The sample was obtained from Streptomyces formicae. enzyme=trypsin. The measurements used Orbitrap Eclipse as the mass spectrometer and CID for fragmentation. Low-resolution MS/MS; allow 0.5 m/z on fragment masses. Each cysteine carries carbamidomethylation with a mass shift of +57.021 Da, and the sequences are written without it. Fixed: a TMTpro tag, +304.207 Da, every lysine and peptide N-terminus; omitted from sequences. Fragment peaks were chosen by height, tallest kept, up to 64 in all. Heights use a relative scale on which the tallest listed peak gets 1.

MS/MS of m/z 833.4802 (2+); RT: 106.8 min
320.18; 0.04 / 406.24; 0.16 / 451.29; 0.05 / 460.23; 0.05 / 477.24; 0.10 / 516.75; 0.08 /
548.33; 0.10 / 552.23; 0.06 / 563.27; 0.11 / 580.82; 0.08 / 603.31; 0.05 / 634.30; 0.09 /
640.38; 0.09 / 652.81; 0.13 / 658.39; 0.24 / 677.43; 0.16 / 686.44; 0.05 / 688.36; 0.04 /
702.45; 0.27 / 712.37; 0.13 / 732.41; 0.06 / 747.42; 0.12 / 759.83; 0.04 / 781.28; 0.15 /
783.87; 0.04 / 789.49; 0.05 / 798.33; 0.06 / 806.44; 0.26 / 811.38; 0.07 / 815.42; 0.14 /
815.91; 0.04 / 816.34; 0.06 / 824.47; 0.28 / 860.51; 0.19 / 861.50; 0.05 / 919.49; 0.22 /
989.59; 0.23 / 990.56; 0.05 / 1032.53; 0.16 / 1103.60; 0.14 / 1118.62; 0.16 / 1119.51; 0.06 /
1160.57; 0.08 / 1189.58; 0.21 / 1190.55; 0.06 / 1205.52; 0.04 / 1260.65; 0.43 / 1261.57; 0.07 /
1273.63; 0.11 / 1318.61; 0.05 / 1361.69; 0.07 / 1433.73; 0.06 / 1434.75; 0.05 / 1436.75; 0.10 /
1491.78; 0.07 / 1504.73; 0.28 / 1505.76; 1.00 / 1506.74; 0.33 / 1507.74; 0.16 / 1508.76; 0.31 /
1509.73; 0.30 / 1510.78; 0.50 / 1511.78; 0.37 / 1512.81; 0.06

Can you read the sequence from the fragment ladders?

A neutral mass of 1664.946 Da follows from the precursor at m/z 833.4802 with charge 2+.

The y ladder begins at 19.018 (water plus a proton) and is read from the C-terminus:
y(n) 563.27: +544.25 = a gap (residues unknown)
y(n) 634.30: +71.03 = A
y(n) 747.42: +113.12 = L/I
y(n) 860.51: +113.09 = L/I
y(n) 989.59: +129.08 = E
y(n) 1118.62: +129.03 = E
y(n) 1189.58: +70.96 = A
y(n) 1260.65: +71.07 = A
Gap from the last y ion to MH+: 405.30 = T with the terminal +304.21

b series, N-terminal end first, starting from the mass of a proton (1.007):
b1 406.24: +405.23 = T with the terminal +304.21
b2 477.24: +71.00 = A
b3 548.33: +71.09 = A
b4 677.43: +129.10 = E
b5 806.44: +129.01 = E
b6 919.49: +113.05 = L/I
b7 1032.53: +113.04 = L/I
b8 1103.60: +71.07 = A
b9 1160.57: +56.97 = G
b10 1273.63: +113.06 = L/I
b12 1491.78: +218.15 = a gap that could be A + F, or A + M(+15.99), or M + S
Last b -> MH+ - H2O (whole peptide): 156.16 = R

From these steps alone: TAAEELLAGL<gap 218.15>R. Leu and Ile weigh the same, so both are written L.

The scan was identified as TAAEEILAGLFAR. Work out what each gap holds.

The gap of 218.15 is FA, calculated 218.106.
The whole peptide comes to 1664.942 Da, against 1664.946 measured.

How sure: firm
Ions assigned:
- b1, 406.24
- b2, 477.24
- b3, 548.33
- y5, 563.27
- y6, 634.30
- b4, 677.43
- y7, 747.42
- b5, 806.44
- precursor-18(2+), 824.47
- y8, 860.51
- y8+i, 861.50
- b6, 919.49
- y9, 989.59
- y9+i, 990.56
- b7, 1032.53
- b8, 1103.60
- y10, 1118.62
- y10+i, 1119.51
- b9, 1160.57
- y11, 1189.58
- y11+i, 1190.55
- y12, 1260.65
- y12+i, 1261.57
- b10, 1273.63
- b12, 1491.78